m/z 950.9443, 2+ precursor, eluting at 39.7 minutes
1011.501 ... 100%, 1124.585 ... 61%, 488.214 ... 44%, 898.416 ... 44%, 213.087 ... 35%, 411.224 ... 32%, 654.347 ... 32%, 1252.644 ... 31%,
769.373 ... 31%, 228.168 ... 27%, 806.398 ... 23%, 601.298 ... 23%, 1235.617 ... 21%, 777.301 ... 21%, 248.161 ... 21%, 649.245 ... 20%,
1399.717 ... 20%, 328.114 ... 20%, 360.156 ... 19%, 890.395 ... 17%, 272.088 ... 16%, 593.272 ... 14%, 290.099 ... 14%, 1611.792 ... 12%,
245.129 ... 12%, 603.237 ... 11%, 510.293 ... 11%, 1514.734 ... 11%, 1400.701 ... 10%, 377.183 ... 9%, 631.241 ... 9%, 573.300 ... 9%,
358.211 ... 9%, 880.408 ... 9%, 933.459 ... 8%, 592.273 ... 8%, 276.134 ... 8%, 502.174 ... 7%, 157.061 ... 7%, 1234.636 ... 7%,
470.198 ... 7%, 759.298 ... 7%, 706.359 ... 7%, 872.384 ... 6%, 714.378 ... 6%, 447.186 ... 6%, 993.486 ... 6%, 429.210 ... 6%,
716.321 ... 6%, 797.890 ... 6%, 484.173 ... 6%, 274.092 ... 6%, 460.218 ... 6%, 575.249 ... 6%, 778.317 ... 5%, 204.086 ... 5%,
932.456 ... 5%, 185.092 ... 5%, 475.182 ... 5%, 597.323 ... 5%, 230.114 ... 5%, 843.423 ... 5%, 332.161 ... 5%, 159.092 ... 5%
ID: SSDPDFQILEDGSVYTK
Estimated probability: 99%
PTMs: none | Elemental formula: C83H125N19O32 | Backbone bonds with an ion: 13 of 16 | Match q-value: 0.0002 | Organism: Equus caballus | Residues the ladder does not order: S1-D3, T16-K17
Ion assignments: [(157.061, "b2-H2O"), (185.092, "int(DP-CO)"), (213.087, "int(DP)"), (248.161, "y2"), (272.088, "b3-H2O"), (276.134, "int(FQ)"), (290.099, "b3"), (328.114, "int(DPD)"), (360.156, "int(PDF)"), (411.224, "y3"), (475.182, "int(DPDF)"), (484.173, "b5-H2O"), (488.214, "int(PDFQ)"), (502.174, "b5"), (510.293, "y4"), (597.323, "y5"), (601.298, "int(PDFQI)"), (631.241, "b6-H2O"), (649.245, "b6"), (654.347, "y6"), (714.378, "int(PDFQIL)"), (759.298, "b7-H2O"), (769.373, "y7"), (777.301, "b7"), (797.890, "y14-NH3++"), (806.398, "y14++"), (872.384, "b8-H2O"), (880.408, "y8-H2O"), (890.395, "b8"), (898.416, "y8"), (993.486, "y9-H2O"), (1011.501, "y9"), (1124.585, "y10"), (1234.636, "y11-H2O"), (1235.617, "y11-NH3"), (1252.644, "y11"), (1399.717, "y12"), (1514.734, "y13"), (1611.792, "y14")]

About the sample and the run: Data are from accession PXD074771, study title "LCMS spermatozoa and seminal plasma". The sample was prepared from Equus caballus. The sample: material: seminal plasma. Enzymatic digestion was performed using trypsin. The fragmentation method was HCD, and the measurements were made on Q Exactive HF.